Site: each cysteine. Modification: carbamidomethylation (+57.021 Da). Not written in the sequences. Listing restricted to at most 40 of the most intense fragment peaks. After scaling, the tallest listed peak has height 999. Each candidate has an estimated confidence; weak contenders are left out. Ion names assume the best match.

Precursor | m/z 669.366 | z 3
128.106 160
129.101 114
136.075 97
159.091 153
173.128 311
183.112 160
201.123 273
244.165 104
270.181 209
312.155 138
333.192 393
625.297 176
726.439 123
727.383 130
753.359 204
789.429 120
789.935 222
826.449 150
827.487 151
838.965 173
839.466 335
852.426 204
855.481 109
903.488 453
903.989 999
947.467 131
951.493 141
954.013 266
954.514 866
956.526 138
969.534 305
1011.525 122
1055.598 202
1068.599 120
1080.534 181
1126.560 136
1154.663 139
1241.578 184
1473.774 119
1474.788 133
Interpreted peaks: 903.488 [y14^2], 333.192 [y2], 839.466 [y13^2+i], 173.128 [a2], 201.123 [b2], 954.013 [y15^2], 789.935 [y12^2+i], 753.359 [y5], 852.426 [y6], 1055.598 [b9], 1080.534 [y8], 625.297 [y4], 838.965 [y13^2], 183.112 [b2-H2O], 159.091 [Imm-W], 827.487 [b7], 951.493 [y7], 1154.663 [b10], 312.155 [b3-H2O], 789.429 [y12^2], 129.101 [y1-H2O], 136.075 [Imm-Y]
Candidates:
* VTEVVK[+42.0470]EVEVVQYEWK (probable)
Modified residues: trimethylation on K6
Matched intensity: 52%
Backbone bonds with an ion: 11 of 15
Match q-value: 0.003
Protein: Alveolin domain containing intermediate filament IMC10 (ALV12, A0A125YHT9)
Precursor neutral mass: 2005.076 Da

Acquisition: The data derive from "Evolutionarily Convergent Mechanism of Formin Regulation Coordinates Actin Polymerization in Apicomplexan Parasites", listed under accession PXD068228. Species: Toxoplasma gondii ME49. The sample: strain: ME49; extract: in-gel tryptic digest. Digested with trypsin. Instrument = Orbitrap Eclipse.